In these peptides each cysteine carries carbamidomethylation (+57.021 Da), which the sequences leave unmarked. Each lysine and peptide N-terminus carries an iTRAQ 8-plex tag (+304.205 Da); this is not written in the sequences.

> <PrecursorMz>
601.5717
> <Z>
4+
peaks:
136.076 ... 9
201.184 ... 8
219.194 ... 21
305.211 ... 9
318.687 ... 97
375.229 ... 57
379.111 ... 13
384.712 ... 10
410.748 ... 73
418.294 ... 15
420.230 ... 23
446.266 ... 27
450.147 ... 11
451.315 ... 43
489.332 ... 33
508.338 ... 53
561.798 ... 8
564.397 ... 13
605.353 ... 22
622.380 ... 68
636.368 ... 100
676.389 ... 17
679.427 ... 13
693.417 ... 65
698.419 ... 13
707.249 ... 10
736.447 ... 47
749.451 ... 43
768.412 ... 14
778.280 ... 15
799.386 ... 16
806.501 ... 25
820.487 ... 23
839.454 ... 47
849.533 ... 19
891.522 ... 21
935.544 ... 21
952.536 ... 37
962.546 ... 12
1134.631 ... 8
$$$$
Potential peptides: {"IAPYAGAALAEYFM[+15.9949]YK": "65%"}
Fragment matches: 136.076 -> imm Y; 305.211 -> tag ion; 418.294 -> b1; 451.315 -> y1; 489.332 -> b2; 749.451 -> b4; 820.487 -> b5

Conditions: The sample was obtained from Phaeodactylum tricornutum. Recorded for this sample: material: cells. The protease used was trypsin. These spectra were measured on LTQ Orbitrap Velos.